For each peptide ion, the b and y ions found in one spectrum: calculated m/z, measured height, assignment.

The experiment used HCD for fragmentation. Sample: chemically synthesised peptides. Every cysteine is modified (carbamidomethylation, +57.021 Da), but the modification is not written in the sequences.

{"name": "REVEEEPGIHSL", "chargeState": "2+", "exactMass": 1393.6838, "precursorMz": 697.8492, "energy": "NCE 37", "ions": [[1176.564, 1, "b10"], [1039.505, 58, "b9"], [926.421, 57, "b8"], [869.400, 2, "b7"], [772.347, 38, "b6"], [643.305, 13, "b5"], [632.302, 7, "b11++"], [623.351, 6, "y6"], [588.786, 10, "b10++"], [526.298, 1, "y5"], [520.256, 1, "b9++"], [514.262, 7, "b4"], [463.714, 1, "b8++"], [386.677, 1, "b6++"], [385.219, 2, "b3"], [356.193, 27, "y3"], [286.151, 2, "b2"], [219.134, 3, "y2"], [132.102, 1, "y1"], [110.071, 100, "Imm-H"]]}

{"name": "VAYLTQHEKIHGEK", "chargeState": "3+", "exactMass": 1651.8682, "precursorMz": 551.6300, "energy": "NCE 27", "ions": [[1206.623, 1, "y10"], [1105.575, 1, "y9"], [977.516, 2, "y8"], [840.457, 1, "y7"], [777.407, 50, "y13++"], [753.889, 1, "b13++"], [741.889, 100, "y12++"], [711.415, 1, "y6"], [689.367, 1, "b12++"], [660.857, 16, "b11++"], [660.357, 27, "y11++"], [603.815, 21, "y10++"], [583.320, 1, "y5"], [553.291, 2, "y9++"], [548.308, 1, "b5"], [489.262, 3, "y8++"], [470.236, 2, "y4"], [447.260, 1, "b4"], [420.732, 1, "y7++"], [356.211, 1, "y6++"], [334.176, 5, "b3"], [333.177, 2, "y3"], [276.155, 1, "y2"], [171.113, 17, "b2"], [147.113, 1, "y1"]]}

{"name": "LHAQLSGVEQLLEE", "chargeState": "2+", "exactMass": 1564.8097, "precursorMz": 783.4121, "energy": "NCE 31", "ions": [[1418.764, 1, "b13"], [1289.721, 18, "b12"], [1176.637, 59, "b11"], [1063.553, 100, "b10"], [935.495, 41, "b9"], [806.452, 78, "b8"], [707.383, 27, "b7"], [650.362, 17, "b6"], [645.364, 1, "b12++"], [631.330, 2, "y5"], [588.822, 25, "b11++"], [563.330, 33, "b5"], [532.280, 44, "b10++"], [503.271, 4, "y4"], [468.251, 39, "b9++"], [450.246, 22, "b4"], [403.730, 14, "b8++"], [390.187, 14, "y3"], [354.195, 4, "b7++"], [322.187, 10, "b3"], [277.103, 23, "y2"], [251.150, 18, "b2"], [148.060, 12, "y1"]]}

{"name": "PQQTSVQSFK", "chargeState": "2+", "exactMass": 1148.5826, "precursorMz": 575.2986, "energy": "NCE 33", "ions": [[1052.537, 15, "y9"], [924.479, 58, "y8"], [796.420, 42, "y7"], [769.384, 5, "b7"], [695.372, 26, "y6"], [641.325, 6, "b6"], [608.340, 11, "y5"], [542.257, 6, "b5"], [526.772, 5, "y9++"], [509.272, 23, "y4"], [455.225, 6, "b4"], [381.213, 24, "y3"], [354.177, 26, "b3"], [294.181, 17, "y2"], [226.119, 100, "b2"], [147.113, 29, "y1"]]}

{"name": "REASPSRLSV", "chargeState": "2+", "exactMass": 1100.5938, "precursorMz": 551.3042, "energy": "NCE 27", "ions": [[945.500, 53, "y9"], [816.457, 39, "y8"], [745.420, 14, "y7"], [658.388, 13, "y6"], [492.765, 46, "b9++"], [449.249, 45, "b8++"], [444.220, 22, "b4"], [392.707, 100, "b7++"], [357.188, 12, "b3"], [286.151, 27, "b2"], [205.118, 42, "y2"], [118.086, 8, "y1"]]}

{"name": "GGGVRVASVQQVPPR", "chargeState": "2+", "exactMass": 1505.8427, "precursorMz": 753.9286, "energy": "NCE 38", "ions": [[1138.633, 47, "b12"], [1080.616, 29, "y10"], [1039.564, 53, "b11"], [981.548, 63, "y9"], [911.506, 35, "b10"], [910.510, 38, "y8"], [783.447, 23, "b9"], [725.418, 10, "y14++"], [724.410, 13, "y6"], [456.257, 11, "b10++"], [427.241, 25, "b5"], [369.224, 100, "y3"], [271.140, 11, "b4"], [175.119, 68, "y1"]]}

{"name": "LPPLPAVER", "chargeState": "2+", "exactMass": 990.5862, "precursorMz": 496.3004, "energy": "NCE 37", "ions": [[878.509, 3, "y8"], [781.457, 100, "y7"], [684.404, 8, "y6"], [571.320, 55, "y5"], [474.267, 3, "y4"], [439.758, 35, "y8++"], [421.281, 1, "b4"], [403.230, 2, "y3"], [391.232, 5, "y7++"], [342.706, 1, "y6++"], [308.197, 11, "b3"], [304.162, 1, "y2"], [286.164, 12, "y5++"], [211.144, 23, "b2"], [175.119, 14, "y1"]]}

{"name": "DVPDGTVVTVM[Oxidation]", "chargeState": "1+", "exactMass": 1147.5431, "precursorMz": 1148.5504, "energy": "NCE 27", "ions": [[983.504, 18, "b10"], [934.455, 100, "y9"], [884.436, 50, "b9"], [783.388, 75, "b8"], [722.375, 3, "y7"], [684.320, 93, "b7"], [665.354, 2, "y6"], [585.251, 36, "b6"], [564.306, 10, "y5"], [484.204, 5, "b5"], [465.238, 54, "y4"], [427.182, 3, "b4"], [366.169, 24, "y3"], [312.155, 3, "b3"], [265.122, 27, "y2"], [166.053, 27, "y1"]]}

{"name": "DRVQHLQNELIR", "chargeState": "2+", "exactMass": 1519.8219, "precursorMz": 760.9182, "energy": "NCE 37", "ions": [[1346.718, 10, "b11"], [1249.701, 23, "y10"], [1233.633, 13, "b10"], [1150.633, 21, "y9"], [1120.549, 21, "b9"], [1022.574, 44, "y8"], [991.507, 5, "b8"], [885.515, 48, "y7"], [877.464, 19, "b7"], [772.431, 36, "y6"], [749.405, 21, "b6"], [703.405, 100, "y11++"], [673.862, 3, "b11++"], [644.373, 12, "y5"], [636.321, 20, "b5"], [625.354, 7, "y10++"], [617.320, 17, "b10++"], [575.820, 3, "y9++"], [560.778, 72, "b9++"], [530.330, 8, "y4"], [511.791, 16, "y8++"], [499.262, 14, "b4"], [496.257, 30, "b8++"], [439.236, 22, "b7++"], [401.287, 32, "y3"], [375.206, 5, "b6++"], [371.204, 9, "b3"], [288.203, 10, "y2"], [272.135, 22, "b2"], [175.119, 83, "y1"]]}

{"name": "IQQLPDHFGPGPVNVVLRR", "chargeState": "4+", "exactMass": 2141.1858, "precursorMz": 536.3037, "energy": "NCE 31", "ions": [[1106.679, 1, "y10"], [887.000, 7, "y16++"], [832.431, 3, "b7"], [830.458, 95, "y15++"], [781.931, 13, "y14++"], [756.484, 1, "y6"], [724.418, 51, "y13++"], [677.041, 4, "y18+++"], [655.888, 68, "y12++"], [642.441, 1, "y5"], [634.355, 8, "y17+++"], [591.669, 34, "y16+++"], [582.354, 98, "y11++"], [553.974, 100, "y15+++"], [553.843, 33, "y10++"], [543.373, 4, "y4"], [521.623, 9, "y14+++"], [505.317, 5, "y9++"], [483.281, 33, "y13+++"], [476.806, 4, "y8++"], [444.304, 3, "y3"], [428.280, 1, "y7++"], [416.719, 1, "b7++"], [378.746, 2, "y6++"], [370.208, 17, "b3"], [369.565, 5, "y10+++"], [331.220, 1, "y2"], [242.150, 52, "b2"], [175.119, 15, "y1"]]}

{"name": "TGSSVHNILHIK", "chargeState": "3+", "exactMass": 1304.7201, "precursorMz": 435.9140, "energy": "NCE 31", "ions": [[909.479, 6, "b9"], [874.526, 17, "y7"], [737.467, 26, "y6"], [623.424, 8, "y5"], [602.844, 100, "y11++"], [574.333, 48, "y10++"], [530.817, 22, "y9++"], [510.340, 16, "y4"], [487.301, 13, "y8++"], [437.767, 43, "y7++"], [397.256, 18, "y3"], [260.197, 24, "y2"], [159.076, 33, "b2"], [147.113, 42, "y1"]]}

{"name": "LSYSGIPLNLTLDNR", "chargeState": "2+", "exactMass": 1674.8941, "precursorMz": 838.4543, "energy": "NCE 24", "ions": [[1475.785, 1, "y13"], [1387.747, 1, "b13"], [1312.722, 3, "y12"], [1272.720, 1, "b12"], [1225.690, 5, "y11"], [1168.668, 2, "y10"], [1159.636, 1, "b11"], [1058.588, 1, "b10"], [1055.584, 100, "y9"], [958.532, 1, "y8"], [945.504, 1, "b9"], [845.448, 3, "y7"], [831.461, 1, "b8"], [781.912, 1, "y14++"], [738.396, 3, "y13++"], [731.405, 2, "y6"], [718.377, 1, "b7"], [656.865, 1, "y12++"], [621.324, 13, "b6"], [618.321, 4, "y5"], [584.838, 1, "y10++"], [528.296, 6, "y9++"], [517.273, 2, "y4"], [508.240, 9, "b5"], [451.219, 2, "b4"], [423.227, 1, "y7++"], [404.189, 2, "y3"], [364.187, 1, "b3"], [289.162, 3, "y2"], [201.123, 1, "b2"], [175.119, 1, "y1"]]}

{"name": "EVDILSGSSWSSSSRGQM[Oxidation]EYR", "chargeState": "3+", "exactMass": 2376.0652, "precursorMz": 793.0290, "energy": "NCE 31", "ions": [[1074.984, 33, "y19++"], [1074.510, 3, "b10"], [1017.471, 14, "y18++"], [960.929, 80, "y17++"], [904.387, 100, "y16++"], [860.871, 36, "y15++"], [832.360, 8, "y14++"], [799.340, 3, "y6"], [788.844, 5, "y13++"], [745.328, 5, "y12++"], [652.288, 4, "y11++"], [570.313, 3, "b5"], [467.225, 2, "y3"], [457.229, 13, "b4"], [344.145, 33, "b3"], [338.182, 23, "y2"], [229.118, 13, "b2"], [175.119, 11, "y1"]]}